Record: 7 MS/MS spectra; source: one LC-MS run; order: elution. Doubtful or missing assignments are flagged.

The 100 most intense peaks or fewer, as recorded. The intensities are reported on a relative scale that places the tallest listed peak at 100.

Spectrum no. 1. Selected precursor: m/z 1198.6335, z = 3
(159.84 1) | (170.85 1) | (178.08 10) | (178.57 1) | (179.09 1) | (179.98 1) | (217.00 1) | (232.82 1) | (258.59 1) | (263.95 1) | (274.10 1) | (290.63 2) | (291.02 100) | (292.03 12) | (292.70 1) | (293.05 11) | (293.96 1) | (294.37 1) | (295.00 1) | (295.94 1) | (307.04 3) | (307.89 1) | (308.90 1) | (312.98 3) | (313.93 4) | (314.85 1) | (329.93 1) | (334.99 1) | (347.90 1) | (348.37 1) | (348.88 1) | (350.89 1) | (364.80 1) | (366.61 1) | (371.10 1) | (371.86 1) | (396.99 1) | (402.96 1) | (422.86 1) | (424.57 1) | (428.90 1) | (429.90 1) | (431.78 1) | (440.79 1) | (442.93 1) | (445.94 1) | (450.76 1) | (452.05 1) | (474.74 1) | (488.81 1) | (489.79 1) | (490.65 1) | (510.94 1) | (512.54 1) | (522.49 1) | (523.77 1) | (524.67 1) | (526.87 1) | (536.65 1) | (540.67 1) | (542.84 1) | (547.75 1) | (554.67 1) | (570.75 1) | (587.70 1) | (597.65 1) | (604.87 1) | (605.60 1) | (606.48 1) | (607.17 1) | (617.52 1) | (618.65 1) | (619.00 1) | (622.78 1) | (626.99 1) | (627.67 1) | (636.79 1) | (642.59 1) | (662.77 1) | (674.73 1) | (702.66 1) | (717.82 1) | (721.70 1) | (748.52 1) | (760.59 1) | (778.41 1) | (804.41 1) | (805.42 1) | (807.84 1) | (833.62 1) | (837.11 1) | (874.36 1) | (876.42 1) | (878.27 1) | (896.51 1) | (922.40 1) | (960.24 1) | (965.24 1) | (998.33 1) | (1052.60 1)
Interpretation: (cam)-LVGAQVQHITFQHWLPKVLGEAGMKMLGEYR - 5%; LVGAQVQHITFQHWLPKVLGEAGMKM(cam)LGEYR - 5%; LVGAQVQHITFQHWLPKVLGEAGM(cam)KMLGEYR - 5%; LVGAQVQH(cam)ITFQHWLPKVLGEAGMKMLGEYR - 5%
These differ only in where the modification sits.
Precursor neutral mass: 3592.879 Da
Ion assignments, taking the likeliest candidate: none

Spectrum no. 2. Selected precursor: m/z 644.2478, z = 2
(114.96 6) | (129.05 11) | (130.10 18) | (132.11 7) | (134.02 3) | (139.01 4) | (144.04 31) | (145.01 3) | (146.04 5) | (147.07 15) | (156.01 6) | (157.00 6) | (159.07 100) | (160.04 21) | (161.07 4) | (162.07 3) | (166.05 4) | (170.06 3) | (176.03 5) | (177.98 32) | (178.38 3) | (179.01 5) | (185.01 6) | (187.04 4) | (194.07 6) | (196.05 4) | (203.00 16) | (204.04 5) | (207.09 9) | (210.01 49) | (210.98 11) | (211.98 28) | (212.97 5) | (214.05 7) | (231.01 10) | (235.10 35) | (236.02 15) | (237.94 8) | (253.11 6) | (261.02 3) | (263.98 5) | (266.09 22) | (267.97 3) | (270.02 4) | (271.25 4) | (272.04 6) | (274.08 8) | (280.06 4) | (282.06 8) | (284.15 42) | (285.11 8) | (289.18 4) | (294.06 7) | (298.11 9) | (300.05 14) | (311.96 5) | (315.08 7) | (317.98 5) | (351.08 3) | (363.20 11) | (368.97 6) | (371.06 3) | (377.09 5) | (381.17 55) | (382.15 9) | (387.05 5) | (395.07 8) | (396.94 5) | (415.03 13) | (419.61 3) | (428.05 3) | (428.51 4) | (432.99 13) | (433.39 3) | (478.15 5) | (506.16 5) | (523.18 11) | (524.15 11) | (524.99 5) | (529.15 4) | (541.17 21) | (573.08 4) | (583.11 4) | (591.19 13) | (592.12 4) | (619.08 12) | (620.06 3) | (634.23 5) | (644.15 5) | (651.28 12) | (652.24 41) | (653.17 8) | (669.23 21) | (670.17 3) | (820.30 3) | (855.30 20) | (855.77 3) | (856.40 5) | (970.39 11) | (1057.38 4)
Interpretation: C(pyrocam)SSDWQC(cam)PHK - 90%
Error: +0.2 ppm | Precursor neutral mass: 1286.481 Da
Ion assignments: 147.07 -> y1; 284.15 -> y2; 381.17 -> y3; 541.17 -> y4; 669.23 -> y5; 855.30 -> y6; 970.39 -> y7; 1057.38 -> y8; 231.01 -> b2; 317.98 -> b3; 432.99 -> b4; 619.08 -> b5; 129.05 -> y1-H2O; 130.10 -> y1-NH3; 266.09 -> y2-H2O; 363.20 -> y3-H2O; 523.18 -> y4-H2O; 652.24 -> y5-NH3; 300.05 -> b3-H2O; 415.03 -> b4-H2O; 203.00 -> a2; 159.07 -> Imm-W; 382.15 -> y3 13C; 620.06 -> b5 13C; 653.17 -> y5-NH3 13C; 670.17 -> y5 13C

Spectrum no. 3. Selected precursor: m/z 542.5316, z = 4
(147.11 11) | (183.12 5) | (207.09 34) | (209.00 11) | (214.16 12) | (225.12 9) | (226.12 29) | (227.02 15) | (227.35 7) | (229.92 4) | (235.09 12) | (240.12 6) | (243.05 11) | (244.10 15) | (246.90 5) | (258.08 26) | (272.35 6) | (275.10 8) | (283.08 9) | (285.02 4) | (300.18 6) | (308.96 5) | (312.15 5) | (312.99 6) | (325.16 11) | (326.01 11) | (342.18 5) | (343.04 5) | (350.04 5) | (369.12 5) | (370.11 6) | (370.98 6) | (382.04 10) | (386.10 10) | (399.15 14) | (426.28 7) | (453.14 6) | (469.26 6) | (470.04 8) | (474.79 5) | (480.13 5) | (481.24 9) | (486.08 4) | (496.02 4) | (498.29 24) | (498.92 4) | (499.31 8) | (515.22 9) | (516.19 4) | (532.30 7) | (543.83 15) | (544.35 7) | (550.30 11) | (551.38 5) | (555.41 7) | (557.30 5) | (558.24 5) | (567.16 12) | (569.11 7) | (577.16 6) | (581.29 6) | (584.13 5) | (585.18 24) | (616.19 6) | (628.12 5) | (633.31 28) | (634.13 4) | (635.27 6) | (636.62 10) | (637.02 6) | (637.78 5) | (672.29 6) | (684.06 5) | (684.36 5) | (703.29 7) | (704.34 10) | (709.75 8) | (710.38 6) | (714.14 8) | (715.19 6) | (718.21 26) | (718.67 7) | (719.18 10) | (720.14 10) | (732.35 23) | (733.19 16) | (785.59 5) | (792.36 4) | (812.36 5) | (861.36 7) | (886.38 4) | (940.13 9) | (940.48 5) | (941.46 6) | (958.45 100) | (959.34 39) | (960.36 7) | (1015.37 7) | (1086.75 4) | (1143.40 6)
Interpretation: KNVGVSFYADKPEVTQEQK - 99%
Error: +0.7 ppm | Precursor neutral mass: 2166.097 Da
Ion assignments: 147.11 -> y1; 275.10 -> y2; 633.31 -> y5; 861.36 -> y7; 958.45 -> y8; 243.05 -> b2; 342.18 -> b3; 399.15 -> b4; 498.29 -> b5; 585.18 -> b6; 258.08 -> y2-NH3; 386.10 -> y3-H2O; 515.22 -> y4-NH3; 940.48 -> y8-H2O; 941.46 -> y8-NH3; 225.12 -> b2-H2O; 226.12 -> b2-NH3; 325.16 -> b3-NH3; 481.24 -> b5-NH3; 704.34 -> a7; 718.21 -> y12^2 or b13^2; 732.35 -> y6 or b7; 634.13 -> y5 13C; 959.34 -> y8 13C

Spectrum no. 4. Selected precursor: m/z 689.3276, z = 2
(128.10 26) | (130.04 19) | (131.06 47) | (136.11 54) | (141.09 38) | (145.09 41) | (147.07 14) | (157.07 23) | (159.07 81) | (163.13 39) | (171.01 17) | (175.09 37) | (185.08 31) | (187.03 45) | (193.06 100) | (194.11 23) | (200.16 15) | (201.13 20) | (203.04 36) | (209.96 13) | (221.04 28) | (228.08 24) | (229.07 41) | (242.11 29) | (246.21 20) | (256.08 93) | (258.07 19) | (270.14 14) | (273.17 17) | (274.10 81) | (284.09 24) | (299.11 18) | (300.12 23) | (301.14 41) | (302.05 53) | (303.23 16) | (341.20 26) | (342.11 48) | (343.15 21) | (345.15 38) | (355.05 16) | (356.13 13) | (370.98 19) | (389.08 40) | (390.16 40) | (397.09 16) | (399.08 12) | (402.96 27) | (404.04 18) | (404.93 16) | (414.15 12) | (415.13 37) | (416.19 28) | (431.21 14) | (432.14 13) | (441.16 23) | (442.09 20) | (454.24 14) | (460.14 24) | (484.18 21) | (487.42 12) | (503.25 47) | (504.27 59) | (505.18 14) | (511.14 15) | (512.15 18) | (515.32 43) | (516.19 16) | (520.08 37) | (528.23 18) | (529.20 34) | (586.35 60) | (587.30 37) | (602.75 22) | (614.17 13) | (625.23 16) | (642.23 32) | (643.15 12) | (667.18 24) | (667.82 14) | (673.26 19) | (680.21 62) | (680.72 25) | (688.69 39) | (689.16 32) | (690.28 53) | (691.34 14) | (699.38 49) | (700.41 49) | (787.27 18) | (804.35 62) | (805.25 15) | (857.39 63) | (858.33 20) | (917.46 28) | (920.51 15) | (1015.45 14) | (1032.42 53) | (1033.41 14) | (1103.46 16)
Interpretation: QEMMAAWSPAVR with an M+1 precursor - 99%
Precursor neutral mass: 1376.641 Da (M+1 peak)
Ion assignments: 175.09 -> y1; 274.10 -> y2; 345.15 -> y3; 529.20 -> y5; 857.39 -> y8; 258.07 -> b2; 389.08 -> b3; 520.08 -> b4; 1032.42 -> b9; 1103.46 -> b10; 157.07 -> y1-H2O; 256.08 -> y2-H2O; 370.98 -> b3-H2O; 159.07 -> Imm-W; 858.33 -> y8 13C; 1033.41 -> b9 13C

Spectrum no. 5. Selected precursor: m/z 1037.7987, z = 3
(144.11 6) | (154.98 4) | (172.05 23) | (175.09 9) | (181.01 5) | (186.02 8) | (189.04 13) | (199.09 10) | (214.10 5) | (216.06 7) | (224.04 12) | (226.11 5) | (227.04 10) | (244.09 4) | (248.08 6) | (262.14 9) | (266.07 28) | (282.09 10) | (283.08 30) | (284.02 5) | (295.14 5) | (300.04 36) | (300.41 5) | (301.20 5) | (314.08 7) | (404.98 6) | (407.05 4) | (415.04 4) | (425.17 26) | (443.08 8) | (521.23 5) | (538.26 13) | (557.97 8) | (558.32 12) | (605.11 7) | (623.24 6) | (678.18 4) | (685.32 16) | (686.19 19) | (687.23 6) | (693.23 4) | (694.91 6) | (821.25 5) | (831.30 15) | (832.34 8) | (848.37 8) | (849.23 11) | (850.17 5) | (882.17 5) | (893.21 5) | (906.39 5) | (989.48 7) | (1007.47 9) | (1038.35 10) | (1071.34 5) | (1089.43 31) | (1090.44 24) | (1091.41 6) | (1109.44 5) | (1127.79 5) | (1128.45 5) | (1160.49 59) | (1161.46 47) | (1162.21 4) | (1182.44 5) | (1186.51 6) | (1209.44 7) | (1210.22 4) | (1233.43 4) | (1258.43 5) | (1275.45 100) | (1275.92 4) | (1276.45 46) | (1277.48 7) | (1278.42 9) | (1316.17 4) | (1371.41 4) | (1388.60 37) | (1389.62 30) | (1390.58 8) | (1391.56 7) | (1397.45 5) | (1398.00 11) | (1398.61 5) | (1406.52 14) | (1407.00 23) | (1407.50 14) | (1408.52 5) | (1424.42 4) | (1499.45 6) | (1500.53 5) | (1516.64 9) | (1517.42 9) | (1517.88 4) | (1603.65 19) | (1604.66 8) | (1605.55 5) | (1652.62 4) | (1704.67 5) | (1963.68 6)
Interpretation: NGQPESEDKYGTTTSQLDAD(-h2o)GSYFLYSR - 70%; NGQPESEDKYGTTTSQLDADGS(-h2o)YFLYSR - 15%
These differ only in where the modification sits.
Precursor neutral mass: 3110.374 Da
Ion assignments, taking the likeliest candidate: 175.09 -> y1; 262.14 -> y2; 425.17 -> y3; 538.26 -> y4; 685.32 -> y5; 848.37 -> y6; 1089.43 -> y9; 1160.49 -> y10; 1275.45 -> y11; 1388.60 -> y12; 694.91 -> y12^2; 1516.64 -> y13; 1603.65 -> y14; 1704.67 -> y15; 1407.00 -> y25^2; 172.05 -> b2; 300.04 -> b3; 199.09 -> b4^2; 1407.50 -> b13; 244.09 -> y2-H2O; 521.23 -> y4-NH3; 831.30 -> y6-NH3; 154.98 -> b2-NH3; 282.09 -> b3-H2O; 283.08 -> b3-NH3; 144.11 -> a2; 1278.42 -> b24-H2O^2 or a12; 1398.00 -> y25-NH3^2 or y25-H2O^2; 832.34 -> y6-NH3 13C; 1090.44 -> y9 13C; 1161.46 -> y10 13C; 1389.62 -> y12 13C; 1408.52 -> b13 13C; 1604.66 -> y14 13C

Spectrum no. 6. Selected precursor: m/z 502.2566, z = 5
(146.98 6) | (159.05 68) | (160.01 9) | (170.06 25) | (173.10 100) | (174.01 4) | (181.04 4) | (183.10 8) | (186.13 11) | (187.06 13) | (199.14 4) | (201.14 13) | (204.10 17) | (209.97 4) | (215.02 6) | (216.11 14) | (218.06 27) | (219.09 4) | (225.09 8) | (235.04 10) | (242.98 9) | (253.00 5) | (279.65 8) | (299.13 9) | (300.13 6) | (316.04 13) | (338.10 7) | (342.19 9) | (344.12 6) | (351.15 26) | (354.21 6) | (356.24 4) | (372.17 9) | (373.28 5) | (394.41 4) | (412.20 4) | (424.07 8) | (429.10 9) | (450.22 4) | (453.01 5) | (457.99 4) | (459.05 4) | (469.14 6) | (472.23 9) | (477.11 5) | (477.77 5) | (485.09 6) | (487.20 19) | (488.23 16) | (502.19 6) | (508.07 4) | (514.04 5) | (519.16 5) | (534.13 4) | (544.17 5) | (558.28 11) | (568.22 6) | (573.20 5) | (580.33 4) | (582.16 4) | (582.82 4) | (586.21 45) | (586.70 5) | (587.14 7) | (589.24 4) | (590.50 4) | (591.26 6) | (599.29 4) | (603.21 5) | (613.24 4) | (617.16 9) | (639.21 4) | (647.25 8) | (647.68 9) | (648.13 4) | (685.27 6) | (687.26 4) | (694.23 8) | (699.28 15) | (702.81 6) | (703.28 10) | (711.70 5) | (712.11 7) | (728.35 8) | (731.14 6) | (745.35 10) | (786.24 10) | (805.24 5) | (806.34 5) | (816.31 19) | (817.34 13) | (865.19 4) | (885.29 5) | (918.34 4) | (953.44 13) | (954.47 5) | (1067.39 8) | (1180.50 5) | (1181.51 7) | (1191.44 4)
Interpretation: TVGGKEDVIWELLNHAQEHFGK - 90%
Error: -5.5 ppm | Precursor neutral mass: 2506.247 Da
Ion assignments: 204.10 -> y2; 351.15 -> y3; 488.23 -> y4; 617.16 -> y5; 745.35 -> y6; 816.31 -> y7; 953.44 -> y8; 1067.39 -> y9; 1180.50 -> y10; 647.68 -> y11^2; 201.14 -> b2; 687.26 -> b7; 786.24 -> b8; 186.13 -> y2-H2O; 187.06 -> y2-NH3; 728.35 -> y6-NH3; 183.10 -> b2-H2O; 173.10 -> a2; 703.28 -> y12-NH3^2 or y12-H2O^2; 159.05 -> Imm-W; 817.34 -> y7 13C; 954.47 -> y8 13C

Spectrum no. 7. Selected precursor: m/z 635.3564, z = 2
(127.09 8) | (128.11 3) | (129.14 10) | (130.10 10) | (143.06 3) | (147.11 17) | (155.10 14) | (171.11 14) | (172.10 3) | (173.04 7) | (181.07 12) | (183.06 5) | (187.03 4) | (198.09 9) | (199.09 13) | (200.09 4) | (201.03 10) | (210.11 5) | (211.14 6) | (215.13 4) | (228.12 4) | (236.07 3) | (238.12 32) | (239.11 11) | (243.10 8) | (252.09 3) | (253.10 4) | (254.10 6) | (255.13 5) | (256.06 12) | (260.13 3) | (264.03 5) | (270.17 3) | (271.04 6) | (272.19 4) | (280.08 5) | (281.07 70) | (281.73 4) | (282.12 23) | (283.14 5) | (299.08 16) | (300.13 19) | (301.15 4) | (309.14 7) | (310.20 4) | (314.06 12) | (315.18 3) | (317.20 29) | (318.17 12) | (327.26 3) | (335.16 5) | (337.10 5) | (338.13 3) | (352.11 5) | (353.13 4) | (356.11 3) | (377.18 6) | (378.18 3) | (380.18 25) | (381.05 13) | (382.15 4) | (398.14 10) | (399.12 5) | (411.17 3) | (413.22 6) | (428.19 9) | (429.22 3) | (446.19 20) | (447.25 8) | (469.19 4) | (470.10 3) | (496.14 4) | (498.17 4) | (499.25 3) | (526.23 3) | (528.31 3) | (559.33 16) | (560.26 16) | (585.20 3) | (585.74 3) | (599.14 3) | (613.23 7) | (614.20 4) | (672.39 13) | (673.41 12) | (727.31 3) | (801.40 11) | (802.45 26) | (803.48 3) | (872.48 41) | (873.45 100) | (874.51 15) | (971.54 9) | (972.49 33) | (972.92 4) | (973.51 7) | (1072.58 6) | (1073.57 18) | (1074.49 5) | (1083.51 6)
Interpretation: (carb)-GPTVAEILEGLK - 85%
Error: +0.5 ppm | Precursor neutral mass: 1268.698 Da
Ion assignments: 147.11 -> y1; 260.13 -> y2; 317.20 -> y3; 446.19 -> y4; 559.33 -> y5; 672.39 -> y6; 801.40 -> y7; 872.48 -> y8; 971.54 -> y9; 1072.58 -> y10; 198.09 -> b2; 299.08 -> b3; 398.14 -> b4; 469.19 -> b5; 129.14 -> y1-H2O; 130.10 -> y1-NH3; 243.10 -> y2-NH3; 300.13 -> y3-NH3; 428.19 -> y4-H2O; 181.07 -> b2-NH3; 281.07 -> b3-H2O; 380.18 -> b4-H2O; 271.04 -> a3; 447.25 -> y4 13C

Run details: Proteins were subjected to digestion with trypsin. Fragmentation method: HCD. MS2 resolution: low (0.5 m/z tolerance).